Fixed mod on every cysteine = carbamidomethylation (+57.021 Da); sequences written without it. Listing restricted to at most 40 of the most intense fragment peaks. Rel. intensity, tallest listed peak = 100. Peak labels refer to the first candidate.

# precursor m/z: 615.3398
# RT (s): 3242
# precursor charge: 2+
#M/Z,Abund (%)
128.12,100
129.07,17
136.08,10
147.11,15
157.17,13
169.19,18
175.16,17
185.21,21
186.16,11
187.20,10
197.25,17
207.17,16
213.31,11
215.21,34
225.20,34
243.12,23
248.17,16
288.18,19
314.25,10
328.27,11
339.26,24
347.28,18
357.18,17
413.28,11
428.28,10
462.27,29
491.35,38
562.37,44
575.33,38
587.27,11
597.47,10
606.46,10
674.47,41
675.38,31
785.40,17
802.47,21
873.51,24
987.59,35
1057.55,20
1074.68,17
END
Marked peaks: a1+ (128.12) | y1+ (147.11) | a2+ (215.21) | b2-H2O+ (225.20) | b2+ (243.12) | y2+ (248.17) | y5++ (288.18) | b3-H2O+ (339.26) | y3+ (347.28) | b3+ (357.18) | b4+ (428.28) | y4+ (462.27) | y5+ (575.33) | parent-H2O++ (606.46) | y6+ (674.47) | y7-NH3+ (785.40) | y7+ (802.47) | y8+ (873.51) | y9+ (987.59) | y10-NH3+ (1057.55) | y10+ (1074.68)
Peptide: (ac)-LSNAQVIDVTK, more likely than not
Precursor neutral mass: 1228.665 Da

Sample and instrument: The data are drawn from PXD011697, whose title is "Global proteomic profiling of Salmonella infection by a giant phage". Sample: Salmonella phage SPN3US. Conditions of this sample: material: cells; medium: M9CA medium with glucose. enzyme=trypsin. Note that the instrument was Orbitrap Fusion Lumos. Fragment masses are of low resolution, good to about 0.5 m/z.